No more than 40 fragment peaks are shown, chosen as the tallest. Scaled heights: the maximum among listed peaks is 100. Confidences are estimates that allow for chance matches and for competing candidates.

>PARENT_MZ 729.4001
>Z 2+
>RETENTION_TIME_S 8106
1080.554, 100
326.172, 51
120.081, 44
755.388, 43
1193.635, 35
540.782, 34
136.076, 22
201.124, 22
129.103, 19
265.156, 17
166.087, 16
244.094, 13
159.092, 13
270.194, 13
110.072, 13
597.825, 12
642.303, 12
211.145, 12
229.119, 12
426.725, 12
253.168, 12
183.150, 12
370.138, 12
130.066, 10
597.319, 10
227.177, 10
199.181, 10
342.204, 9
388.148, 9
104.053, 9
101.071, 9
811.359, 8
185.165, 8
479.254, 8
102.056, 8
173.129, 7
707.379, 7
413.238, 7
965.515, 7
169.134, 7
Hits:
- LRPC[+57.0215]DLPLDIVF - 0.99
Chemical formula: C67H108N16O18S
Theoretical neutral mass: 1456.7748 Da
Precursor mass error: +7.4 ppm
Matched intensity: 70%
Bond coverage: 8 of 11
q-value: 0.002
From protein: Uncharacterized protein (NEMVEDRAFT_v1g207976, A7S7G8)
Location: 561-572
Observed mass: 1456.786 Da
Residues whose order the peaks leave open: L1-R2, P3-D5
Matched peaks:
166.087	y1
265.156	y2
270.194	b2
642.303	b5
755.388	b6
426.725	b7++
965.515	b8
1080.554	b9
540.782	b9++
1193.635	b10
597.319	b10++
253.168	b2-NH3
183.150	int(LP-CO)
201.124	int(DL-CO)
211.145	int(LP)
229.119	int(DL)
326.172	int(DLP)
342.204	int(LDI)
120.081	Imm-F
597.825	b10++ iso1

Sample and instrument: The sample analysed here came from Nematostella vectensis. Three female polyps per tube frozen in liquid nitrogen, lysed in 8 M urea/400 mM ammonium bicarbonate, centrifuged, BCA assay; 10 µg protein analysed by LC-MS/MS on Q Exactive Plus, label-free quantification, technical triplicates. Recorded for this sample: material: whole polyps (3 females pooled); strain: North Carolina population; treatment: control (20 °C, normal conditions). Protein cleavage by trypsin. The fragmentation method was HCD.